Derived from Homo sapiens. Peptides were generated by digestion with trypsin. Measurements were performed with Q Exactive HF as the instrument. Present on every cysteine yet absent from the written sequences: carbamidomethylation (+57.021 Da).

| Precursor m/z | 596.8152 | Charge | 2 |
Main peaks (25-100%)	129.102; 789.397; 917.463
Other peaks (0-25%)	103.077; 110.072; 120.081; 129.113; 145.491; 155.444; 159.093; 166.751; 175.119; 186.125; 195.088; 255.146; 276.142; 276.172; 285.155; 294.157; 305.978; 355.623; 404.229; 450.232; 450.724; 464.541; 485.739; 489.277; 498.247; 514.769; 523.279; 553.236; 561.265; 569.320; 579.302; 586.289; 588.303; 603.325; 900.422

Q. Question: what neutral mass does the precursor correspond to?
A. The value is 1191.616 Da, the product of (m/z − 1.00728) and 2.

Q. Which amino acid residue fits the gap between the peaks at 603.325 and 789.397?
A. The gap equals 186.072 and corresponds to tryptophan (W), which has a residue mass of 186.079.

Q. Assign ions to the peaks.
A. y1 at 175.119 | y4 at 489.277 | y5 at 603.325 | y6 at 789.397 | y7 at 917.463 | y8²⁺ at 523.279 | b2 at 276.172 | b3 at 404.229 | y5-NH3 at 586.289 | y7-NH3 at 900.422 | y7-H2O²⁺ at 450.232 | y7-NH3²⁺ at 450.724 | y8-NH3²⁺ at 514.769 | parent-NH3²⁺ at 588.303 | internal GK at 186.125 | imm(F) at 120.081 | imm(R) at 129.113 | imm(W) at 159.093

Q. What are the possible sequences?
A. FKQWNGKER (99%)